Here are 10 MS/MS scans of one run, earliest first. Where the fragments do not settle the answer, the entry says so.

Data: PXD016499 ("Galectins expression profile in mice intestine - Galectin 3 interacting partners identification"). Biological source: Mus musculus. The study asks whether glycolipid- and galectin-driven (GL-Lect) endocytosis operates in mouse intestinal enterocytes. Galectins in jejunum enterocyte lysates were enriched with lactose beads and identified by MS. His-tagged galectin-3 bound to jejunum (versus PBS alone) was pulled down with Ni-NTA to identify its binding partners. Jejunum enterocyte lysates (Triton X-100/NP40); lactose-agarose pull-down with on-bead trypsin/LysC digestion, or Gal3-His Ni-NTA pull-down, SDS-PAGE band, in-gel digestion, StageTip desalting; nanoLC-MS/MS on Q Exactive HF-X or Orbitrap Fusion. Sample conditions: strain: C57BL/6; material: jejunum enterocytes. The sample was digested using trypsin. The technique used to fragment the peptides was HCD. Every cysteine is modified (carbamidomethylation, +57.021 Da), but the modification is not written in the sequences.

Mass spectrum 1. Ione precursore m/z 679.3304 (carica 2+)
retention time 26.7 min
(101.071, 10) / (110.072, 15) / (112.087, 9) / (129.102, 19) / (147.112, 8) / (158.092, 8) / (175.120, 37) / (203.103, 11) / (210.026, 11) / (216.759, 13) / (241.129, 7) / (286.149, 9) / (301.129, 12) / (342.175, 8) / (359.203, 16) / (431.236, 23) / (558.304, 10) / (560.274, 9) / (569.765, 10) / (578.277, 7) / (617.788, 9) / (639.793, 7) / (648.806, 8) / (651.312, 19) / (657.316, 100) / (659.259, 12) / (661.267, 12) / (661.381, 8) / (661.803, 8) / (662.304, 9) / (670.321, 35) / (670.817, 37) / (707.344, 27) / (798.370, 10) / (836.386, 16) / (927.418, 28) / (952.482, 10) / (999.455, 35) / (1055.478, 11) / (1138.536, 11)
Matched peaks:
m/z 670.82: precursor-NH3++
m/z 175.12: y1+
m/z 670.32: precursor-H2O++
m/z 999.46: y7+
m/z 927.42: b7+
m/z 707.34: y5+
m/z 431.24: y3+
m/z 651.31: b5+
m/z 359.20: b3+
m/z 836.39: y6+
m/z 203.10: b2+
m/z 1138.54: y8-NH3+
m/z 1055.48: b8+
m/z 569.77: y8-NH3++
m/z 101.07: immonium Q
m/z 798.37: b6+
m/z 112.09: immonium R-NH3
m/z 286.15: y2-NH3+
m/z 560.27: y4+
m/z 342.18: b3-NH3+
m/z 158.09: y1-NH3+
m/z 578.28: y8++
Possible peptides: {"TTRYEFEQQR": "near certain"}

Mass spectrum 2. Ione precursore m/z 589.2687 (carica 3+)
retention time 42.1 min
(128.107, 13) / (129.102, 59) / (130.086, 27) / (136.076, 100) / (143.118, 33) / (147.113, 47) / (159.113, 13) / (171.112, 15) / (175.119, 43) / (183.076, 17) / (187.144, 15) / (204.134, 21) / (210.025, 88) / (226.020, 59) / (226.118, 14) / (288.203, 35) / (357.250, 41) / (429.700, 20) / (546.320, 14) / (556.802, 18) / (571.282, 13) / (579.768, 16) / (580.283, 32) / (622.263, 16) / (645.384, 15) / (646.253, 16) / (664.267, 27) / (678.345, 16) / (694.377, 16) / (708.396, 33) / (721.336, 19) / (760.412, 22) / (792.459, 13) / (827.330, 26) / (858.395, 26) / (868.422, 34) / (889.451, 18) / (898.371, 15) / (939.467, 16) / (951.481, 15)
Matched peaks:
m/z 136.08: immonium Y
m/z 129.10: y1-H2O+
m/z 147.11: y1+
m/z 357.25: y3+
m/z 868.42: y7+
m/z 708.40: y6+
m/z 130.09: y1-NH3+
m/z 664.27: b6+
m/z 827.33: b7+
m/z 646.25: b6-H2O+
m/z 939.47: y8+
m/z 898.37: b8+
Possible peptides: {"SRM[Oxidation]DGTYACSYTPLK": "very likely"}

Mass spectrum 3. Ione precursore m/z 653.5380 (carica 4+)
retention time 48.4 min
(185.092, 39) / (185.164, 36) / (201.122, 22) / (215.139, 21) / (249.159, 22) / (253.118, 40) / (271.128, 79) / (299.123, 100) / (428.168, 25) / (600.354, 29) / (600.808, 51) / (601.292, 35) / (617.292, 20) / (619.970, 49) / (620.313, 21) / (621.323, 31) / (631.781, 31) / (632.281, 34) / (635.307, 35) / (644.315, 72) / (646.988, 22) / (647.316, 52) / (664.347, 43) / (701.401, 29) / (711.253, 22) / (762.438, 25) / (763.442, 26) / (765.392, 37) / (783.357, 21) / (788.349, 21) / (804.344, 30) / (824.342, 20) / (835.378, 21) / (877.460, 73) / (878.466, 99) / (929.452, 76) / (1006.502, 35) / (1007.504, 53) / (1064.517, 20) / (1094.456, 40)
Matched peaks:
m/z 647.32: y6-NH3+
m/z 664.35: y6+
m/z 185.09: b2+
m/z 765.39: y7+
m/z 631.78: y22++++
Possible peptides: {"SPENSGSHFCYLTDNHTSVVGM[Oxidation]R": "toss-up"}

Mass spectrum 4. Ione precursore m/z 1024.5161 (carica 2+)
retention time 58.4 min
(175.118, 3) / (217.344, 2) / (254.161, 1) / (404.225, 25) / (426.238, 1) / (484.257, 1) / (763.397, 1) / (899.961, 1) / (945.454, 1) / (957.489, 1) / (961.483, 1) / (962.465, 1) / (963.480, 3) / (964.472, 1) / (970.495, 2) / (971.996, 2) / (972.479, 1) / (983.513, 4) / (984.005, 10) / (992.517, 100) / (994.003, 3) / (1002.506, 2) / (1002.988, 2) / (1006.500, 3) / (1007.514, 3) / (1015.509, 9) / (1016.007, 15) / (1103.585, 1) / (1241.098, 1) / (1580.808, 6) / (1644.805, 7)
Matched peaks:
m/z 992.52: precursor-CH4SO++
m/z 404.23: y4+
m/z 1016.01: precursor-NH3++
m/z 1015.51: precursor-H2O++
m/z 1644.81: b14+
m/z 1580.81: b14-CH4SO+
m/z 175.12: y1+
m/z 945.45: b8+
m/z 254.16: b2+
m/z 1103.59: y10+
Possible peptides: {"RPTELM[Oxidation]SNPQFIVDGATR": "very likely"}

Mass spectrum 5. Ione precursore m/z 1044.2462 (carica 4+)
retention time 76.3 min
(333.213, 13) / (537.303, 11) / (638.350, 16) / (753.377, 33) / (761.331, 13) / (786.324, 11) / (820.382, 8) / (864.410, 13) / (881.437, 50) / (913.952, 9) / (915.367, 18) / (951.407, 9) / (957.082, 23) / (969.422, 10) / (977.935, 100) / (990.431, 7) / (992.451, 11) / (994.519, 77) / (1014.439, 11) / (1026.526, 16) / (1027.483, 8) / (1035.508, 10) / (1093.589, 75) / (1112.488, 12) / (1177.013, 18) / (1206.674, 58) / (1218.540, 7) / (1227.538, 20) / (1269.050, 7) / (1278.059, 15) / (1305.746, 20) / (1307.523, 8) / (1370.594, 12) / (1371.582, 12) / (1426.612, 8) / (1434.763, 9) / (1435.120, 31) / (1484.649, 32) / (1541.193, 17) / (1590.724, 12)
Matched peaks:
m/z 977.94: b18++
m/z 994.52: y9+
m/z 1093.59: y10+
m/z 1206.67: y11+
m/z 881.44: y8+
m/z 753.38: y7+
m/z 1484.65: b28++
m/z 1435.12: b27++
m/z 957.08: b27+++
m/z 1227.54: b23++
m/z 1305.75: y12+
m/z 1177.01: b22++
m/z 1541.19: b29++
m/z 638.35: y6+
m/z 1278.06: b24++
m/z 864.41: y8-NH3+
m/z 333.21: y3+
m/z 761.33: b7+
m/z 1112.49: b21++
m/z 1590.72: b30++
m/z 1370.59: b26++
m/z 537.30: y5+
m/z 969.42: b18-NH3++
m/z 820.38: b15++
m/z 1426.61: b27-NH3++
m/z 1269.05: b24-H2O++
Possible peptides: {"KEEGTSEPPRENGLDEGEPGDETTGQEVIVIQDTGFSVK": "very likely"}

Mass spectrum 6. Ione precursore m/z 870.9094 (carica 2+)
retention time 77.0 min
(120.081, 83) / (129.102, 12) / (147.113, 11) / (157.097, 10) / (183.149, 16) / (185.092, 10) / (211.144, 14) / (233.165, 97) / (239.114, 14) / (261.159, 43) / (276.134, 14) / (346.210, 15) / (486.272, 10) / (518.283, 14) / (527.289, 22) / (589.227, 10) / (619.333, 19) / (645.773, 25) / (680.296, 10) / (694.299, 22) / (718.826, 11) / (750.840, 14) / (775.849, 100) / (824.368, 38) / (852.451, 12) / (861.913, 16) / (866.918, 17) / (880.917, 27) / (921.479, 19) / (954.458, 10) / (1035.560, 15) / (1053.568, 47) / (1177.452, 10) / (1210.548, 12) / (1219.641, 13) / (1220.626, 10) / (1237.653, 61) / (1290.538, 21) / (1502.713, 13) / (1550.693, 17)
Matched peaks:
m/z 120.08: immonium F
m/z 861.91: precursor-H2O++
m/z 239.11: b2+
m/z 1502.71: y11+
Possible peptides: {"HTYSEWYNFIQPR": "toss-up"}

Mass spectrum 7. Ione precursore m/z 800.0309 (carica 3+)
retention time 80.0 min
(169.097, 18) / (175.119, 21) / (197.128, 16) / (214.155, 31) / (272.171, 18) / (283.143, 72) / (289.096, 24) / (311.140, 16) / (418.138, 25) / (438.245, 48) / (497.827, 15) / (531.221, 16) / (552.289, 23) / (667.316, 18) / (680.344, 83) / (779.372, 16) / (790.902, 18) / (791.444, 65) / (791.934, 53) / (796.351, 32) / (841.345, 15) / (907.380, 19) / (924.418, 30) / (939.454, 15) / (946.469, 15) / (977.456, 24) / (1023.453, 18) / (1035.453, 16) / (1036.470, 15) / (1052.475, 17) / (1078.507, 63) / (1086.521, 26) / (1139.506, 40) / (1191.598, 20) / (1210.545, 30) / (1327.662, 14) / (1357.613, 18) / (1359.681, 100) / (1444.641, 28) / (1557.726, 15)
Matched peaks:
m/z 283.14: a2+
m/z 438.25: y4+
m/z 1139.51: y10+
m/z 796.35: y7+
m/z 924.42: y8+
m/z 1210.55: y11+
m/z 1444.64: y13+
m/z 418.14: internal-CQE
m/z 289.10: internal-CQ
m/z 552.29: y5+
m/z 1357.61: y12+
m/z 1023.45: b8-H2O+
m/z 667.32: y6+
m/z 1052.48: y9+
m/z 531.22: internal-CQEI
m/z 1035.45: y9-NH3+
m/z 311.14: b2+
m/z 779.37: y14++
m/z 1557.73: y14+
Possible peptides: {"YFCQEILSFASQQEDNPGHK": "near certain"}

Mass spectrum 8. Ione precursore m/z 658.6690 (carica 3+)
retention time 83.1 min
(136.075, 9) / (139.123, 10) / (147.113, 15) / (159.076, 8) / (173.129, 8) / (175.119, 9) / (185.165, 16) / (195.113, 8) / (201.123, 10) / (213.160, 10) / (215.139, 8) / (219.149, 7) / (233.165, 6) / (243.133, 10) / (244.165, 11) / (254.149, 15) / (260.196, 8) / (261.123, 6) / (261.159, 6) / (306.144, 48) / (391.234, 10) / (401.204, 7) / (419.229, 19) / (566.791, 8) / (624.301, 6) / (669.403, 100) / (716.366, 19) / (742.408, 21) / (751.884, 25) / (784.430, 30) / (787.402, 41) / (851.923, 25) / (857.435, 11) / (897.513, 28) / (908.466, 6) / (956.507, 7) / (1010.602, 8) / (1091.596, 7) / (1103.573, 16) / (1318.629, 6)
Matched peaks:
m/z 787.40: y15++
m/z 751.88: y14++
m/z 851.92: y16++
m/z 716.37: y13++
m/z 147.11: y1+
m/z 254.15: b3-H2O+
m/z 244.17: a3+
m/z 566.79: y10++
m/z 159.08: b2+
m/z 260.20: y2+
m/z 401.20: b4+
m/z 908.47: y17++
m/z 1318.63: y12+
m/z 624.30: y11++
Possible peptides: {"ASLEAAIADAEQRGEMAIK": "near certain"}

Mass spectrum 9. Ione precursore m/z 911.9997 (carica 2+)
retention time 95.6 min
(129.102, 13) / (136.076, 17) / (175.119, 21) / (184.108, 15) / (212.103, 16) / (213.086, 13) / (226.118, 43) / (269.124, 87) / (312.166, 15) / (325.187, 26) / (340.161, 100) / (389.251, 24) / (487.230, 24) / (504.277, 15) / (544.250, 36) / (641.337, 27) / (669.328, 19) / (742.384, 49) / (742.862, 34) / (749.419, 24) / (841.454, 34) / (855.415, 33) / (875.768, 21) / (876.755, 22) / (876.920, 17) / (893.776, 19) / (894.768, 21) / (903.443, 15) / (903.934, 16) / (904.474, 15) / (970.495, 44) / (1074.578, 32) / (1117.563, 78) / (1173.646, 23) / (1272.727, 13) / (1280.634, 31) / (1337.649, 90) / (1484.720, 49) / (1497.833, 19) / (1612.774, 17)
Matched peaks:
m/z 1074.58: y12+
m/z 749.42: b7+
m/z 1173.65: y13+
m/z 1497.83: y16+
m/z 904.47: y10+
m/z 1272.73: y14+
m/z 129.10: y1-H2O+
m/z 213.09: b2+
Possible peptides: {"DPLPQVVGLTASVGVGDAK": "very likely"}

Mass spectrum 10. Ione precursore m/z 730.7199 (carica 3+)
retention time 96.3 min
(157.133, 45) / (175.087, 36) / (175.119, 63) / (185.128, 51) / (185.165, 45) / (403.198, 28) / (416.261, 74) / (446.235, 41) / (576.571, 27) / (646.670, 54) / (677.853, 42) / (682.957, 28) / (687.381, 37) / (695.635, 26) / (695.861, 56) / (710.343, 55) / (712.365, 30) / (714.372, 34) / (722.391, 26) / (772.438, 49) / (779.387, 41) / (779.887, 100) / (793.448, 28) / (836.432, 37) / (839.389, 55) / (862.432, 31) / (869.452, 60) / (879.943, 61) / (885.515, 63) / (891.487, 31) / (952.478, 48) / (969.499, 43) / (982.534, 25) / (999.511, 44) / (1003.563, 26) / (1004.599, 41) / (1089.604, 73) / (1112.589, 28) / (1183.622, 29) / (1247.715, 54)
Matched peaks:
m/z 175.12: y1+
m/z 869.45: y7+
m/z 999.51: b18-H2O++
m/z 722.39: y6+
m/z 982.53: y8+
Possible peptides: {"APQLGPHELQHIFSFLEAR": "very likely"}